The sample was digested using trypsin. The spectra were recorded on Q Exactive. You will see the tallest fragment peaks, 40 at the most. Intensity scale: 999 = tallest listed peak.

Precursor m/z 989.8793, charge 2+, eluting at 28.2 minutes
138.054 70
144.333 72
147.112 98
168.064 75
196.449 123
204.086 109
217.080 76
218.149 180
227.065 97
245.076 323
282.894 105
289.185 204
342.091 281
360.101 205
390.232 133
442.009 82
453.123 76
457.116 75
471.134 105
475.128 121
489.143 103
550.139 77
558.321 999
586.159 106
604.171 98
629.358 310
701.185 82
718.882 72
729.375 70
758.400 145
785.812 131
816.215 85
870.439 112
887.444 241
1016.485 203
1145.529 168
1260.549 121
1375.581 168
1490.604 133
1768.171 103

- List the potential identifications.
  EDDEDDDEEEEAPATAAK (high)

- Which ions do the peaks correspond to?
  {"y1": 147.11, "a2": 217.08, "y2": 218.15, "b2-H2O": 227.07, "b2": 245.08, "y3": 289.19, "b3-H2O": 342.09, "b3": 360.10, "y4": 390.23, "b4-H2O": 471.13, "internal-DDED": 475.13, "b4": 489.14, "y6": 558.32, "b5-H2O": 586.16, "b5": 604.17, "y7": 629.36, "b6-H2O": 701.19, "y8": 758.40, "b7-H2O": 816.22, "y9": 887.44, "y10": 1016.49, "y11": 1145.53, "y12": 1260.55, "y13": 1375.58, "y14": 1490.60}